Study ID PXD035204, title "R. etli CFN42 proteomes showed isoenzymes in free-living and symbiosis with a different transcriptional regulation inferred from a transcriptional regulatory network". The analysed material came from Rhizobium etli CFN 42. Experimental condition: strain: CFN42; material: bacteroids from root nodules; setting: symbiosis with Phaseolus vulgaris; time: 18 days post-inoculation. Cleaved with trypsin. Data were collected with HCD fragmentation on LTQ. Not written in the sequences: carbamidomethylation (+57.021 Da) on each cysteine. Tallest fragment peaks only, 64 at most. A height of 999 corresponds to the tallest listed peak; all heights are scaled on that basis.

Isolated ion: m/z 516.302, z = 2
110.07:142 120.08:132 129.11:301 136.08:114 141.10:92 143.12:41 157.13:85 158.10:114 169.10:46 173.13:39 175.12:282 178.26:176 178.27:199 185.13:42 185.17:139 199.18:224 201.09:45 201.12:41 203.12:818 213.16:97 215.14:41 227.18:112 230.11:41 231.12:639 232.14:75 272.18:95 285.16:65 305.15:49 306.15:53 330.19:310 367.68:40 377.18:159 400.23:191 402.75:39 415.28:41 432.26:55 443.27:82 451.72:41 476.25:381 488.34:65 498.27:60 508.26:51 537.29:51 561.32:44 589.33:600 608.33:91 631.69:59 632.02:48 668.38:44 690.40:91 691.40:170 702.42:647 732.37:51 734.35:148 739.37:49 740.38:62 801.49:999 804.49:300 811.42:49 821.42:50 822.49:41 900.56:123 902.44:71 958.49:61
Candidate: MVVLLVSDR (99%)
Backbone bonds with an ion: 7 of 8
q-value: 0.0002
From protein: Hypothetical conserved protein (RHE_PD00079, Q8KL08)
Position in protein: 679-687
Species: Rhizobium etli
Measured neutral mass: 1030.589 Da
Explained peaks:
175.12	y1
377.18	y3
476.25	y4
589.33	y5
702.42	y6
801.49	y7
900.56	y8
231.12	b2
330.19	b3
443.27	b4
230.11	y4-NH3++
203.12	a2
415.28	a4
185.17	internal VL-CO
199.18	internal LL-CO
213.16	internal VL
227.18	internal LL